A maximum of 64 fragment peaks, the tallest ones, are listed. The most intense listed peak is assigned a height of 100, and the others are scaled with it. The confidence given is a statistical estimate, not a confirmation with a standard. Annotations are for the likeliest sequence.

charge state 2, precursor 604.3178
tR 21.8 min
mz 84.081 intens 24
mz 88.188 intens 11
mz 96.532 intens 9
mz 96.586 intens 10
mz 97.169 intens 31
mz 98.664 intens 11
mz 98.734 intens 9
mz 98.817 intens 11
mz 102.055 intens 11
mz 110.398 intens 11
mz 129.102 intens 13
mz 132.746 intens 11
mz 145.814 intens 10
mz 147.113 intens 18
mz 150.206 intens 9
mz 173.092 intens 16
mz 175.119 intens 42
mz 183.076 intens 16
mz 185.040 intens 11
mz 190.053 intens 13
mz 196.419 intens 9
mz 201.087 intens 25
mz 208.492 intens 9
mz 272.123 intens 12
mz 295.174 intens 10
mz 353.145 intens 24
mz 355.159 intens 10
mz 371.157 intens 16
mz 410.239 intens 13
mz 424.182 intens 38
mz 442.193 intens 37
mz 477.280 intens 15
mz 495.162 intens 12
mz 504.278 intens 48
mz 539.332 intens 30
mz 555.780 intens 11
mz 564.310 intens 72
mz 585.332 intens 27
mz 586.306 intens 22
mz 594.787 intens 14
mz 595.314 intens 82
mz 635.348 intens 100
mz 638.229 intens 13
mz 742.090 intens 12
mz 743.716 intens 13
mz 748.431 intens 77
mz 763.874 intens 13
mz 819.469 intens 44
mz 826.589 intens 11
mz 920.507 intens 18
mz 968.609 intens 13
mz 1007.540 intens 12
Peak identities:
- imm K-NH3, 84.081
- a1, 102.055
- a2, 173.092
- y1, 175.119
- b2-H2O, 183.076
- b2, 201.087
- b4-H2O, 371.157
- y8++, 410.239
- b5-H2O, 442.193
- y4, 477.280
- y10++, 504.278
- y5, 564.310
- prec-H2O++, 595.314
- y6, 635.348
- y7, 748.431
- y8, 819.469
- y9, 920.507
- y10, 1007.540
Proposed sequence: EASTALASSSKR (0.99)
Chemical formula: C48H86N16O20; Error: +0.5 ppm; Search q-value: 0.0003; Organism: Drosophila melanogaster; Measured neutral mass: 1206.621 Da

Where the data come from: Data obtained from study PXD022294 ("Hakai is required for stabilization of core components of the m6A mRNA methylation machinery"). The sample was prepared from Drosophila melanogaster. Sample conditions: strain: S2R+; material: cells; genotype: control knockdown (lacZ dsRNA). Digestion: trypsin. How were the spectra acquired? On Q Exactive Plus, using HCD.